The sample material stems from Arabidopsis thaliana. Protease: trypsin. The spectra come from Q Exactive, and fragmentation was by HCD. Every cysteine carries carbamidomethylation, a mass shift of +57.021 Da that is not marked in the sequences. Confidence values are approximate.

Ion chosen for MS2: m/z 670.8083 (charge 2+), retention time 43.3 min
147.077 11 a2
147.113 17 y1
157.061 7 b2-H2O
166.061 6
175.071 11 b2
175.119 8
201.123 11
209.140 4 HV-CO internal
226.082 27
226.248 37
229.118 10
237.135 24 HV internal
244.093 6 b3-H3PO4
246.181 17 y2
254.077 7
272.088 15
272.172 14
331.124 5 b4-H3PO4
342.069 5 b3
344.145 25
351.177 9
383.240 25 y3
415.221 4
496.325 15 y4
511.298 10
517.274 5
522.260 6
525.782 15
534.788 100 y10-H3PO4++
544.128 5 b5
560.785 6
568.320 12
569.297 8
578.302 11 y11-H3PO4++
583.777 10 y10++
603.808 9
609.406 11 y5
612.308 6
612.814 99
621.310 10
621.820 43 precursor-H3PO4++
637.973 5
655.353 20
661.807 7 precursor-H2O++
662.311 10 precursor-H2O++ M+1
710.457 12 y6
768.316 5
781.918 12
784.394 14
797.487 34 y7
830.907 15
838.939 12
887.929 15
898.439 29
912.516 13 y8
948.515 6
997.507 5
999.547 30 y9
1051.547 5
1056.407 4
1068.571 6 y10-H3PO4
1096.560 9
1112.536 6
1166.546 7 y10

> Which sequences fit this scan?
{"SSS[+79.9663]SDSTLLHVK": "98%"}
Another precursor seems to contribute: DLDVNESGPPAAR [z=2] - y1 175.119 | b2 229.118 | b3 344.145 | y5 511.298 | y6 568.320 | y7 655.353 | y8 784.394 | y9 898.439 | y10 997.507 | y11 1112.536